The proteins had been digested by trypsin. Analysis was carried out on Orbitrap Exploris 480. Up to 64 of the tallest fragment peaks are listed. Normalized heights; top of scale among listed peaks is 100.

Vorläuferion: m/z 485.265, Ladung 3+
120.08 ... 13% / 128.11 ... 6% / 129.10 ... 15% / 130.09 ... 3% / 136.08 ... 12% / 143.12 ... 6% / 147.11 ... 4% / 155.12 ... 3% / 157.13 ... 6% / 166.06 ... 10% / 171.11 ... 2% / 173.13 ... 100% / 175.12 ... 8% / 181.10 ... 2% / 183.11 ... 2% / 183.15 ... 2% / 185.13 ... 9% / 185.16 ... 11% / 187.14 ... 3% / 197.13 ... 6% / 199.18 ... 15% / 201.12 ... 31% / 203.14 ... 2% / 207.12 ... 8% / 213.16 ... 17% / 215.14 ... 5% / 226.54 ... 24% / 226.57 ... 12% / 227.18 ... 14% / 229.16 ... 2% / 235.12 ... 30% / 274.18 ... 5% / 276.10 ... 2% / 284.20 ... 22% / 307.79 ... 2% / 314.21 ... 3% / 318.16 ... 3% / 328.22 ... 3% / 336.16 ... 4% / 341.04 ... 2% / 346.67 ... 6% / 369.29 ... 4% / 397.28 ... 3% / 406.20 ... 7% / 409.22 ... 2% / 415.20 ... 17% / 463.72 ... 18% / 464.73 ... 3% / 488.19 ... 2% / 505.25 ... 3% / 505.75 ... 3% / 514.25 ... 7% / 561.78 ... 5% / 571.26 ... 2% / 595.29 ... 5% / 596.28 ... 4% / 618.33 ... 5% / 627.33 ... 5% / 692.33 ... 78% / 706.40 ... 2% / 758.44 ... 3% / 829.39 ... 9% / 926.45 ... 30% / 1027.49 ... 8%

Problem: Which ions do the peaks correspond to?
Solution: {"y1 +R": 175.12, "y3 +FS": 409.22, "y6 +PGE": 692.33, "y6++": 346.67, "y7 +H": 829.39, "y7++": 415.20, "y8 +P": 926.45, "y8++": 463.72, "y9 +T": 1027.49, "y9++": 514.25, "y11++ +IL": 627.33, "b2 +TV": 201.12, "b3 +I": 314.21, "y7-H2O++": 406.20, "y9-H2O++": 505.25, "y10-H2O++": 561.78, "y11-H2O++": 618.33, "b2-H2O": 183.11, "a2": 173.13, "int VI-CO": 185.16, "int LT-CO": 187.14, "int LT-H2O": 197.13, "int IL-CO": 199.18, "int PH-CO": 207.12, "int VI": 213.16, "int LT": 215.14, "int IL": 227.18, "int PH": 235.12, "int TPH-H2O": 318.16, "int ILT": 328.22, "int TPH": 336.16, "imm. F": 120.08, "y9-H2O++ M+1": 505.75}

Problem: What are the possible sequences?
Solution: TVILTPHPGEFSR - 99%

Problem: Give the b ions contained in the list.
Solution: b2 and b3.

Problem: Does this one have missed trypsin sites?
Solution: No site was missed.

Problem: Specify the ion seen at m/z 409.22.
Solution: m/z 409.22 is identified as y3, representing the last 3 residues (FSR), charge 1+.

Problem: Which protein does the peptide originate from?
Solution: Bifunctional NAD(P)H-hydrate repair enzyme (nnrE, A0AAE5XAK4), residues 377 to 389.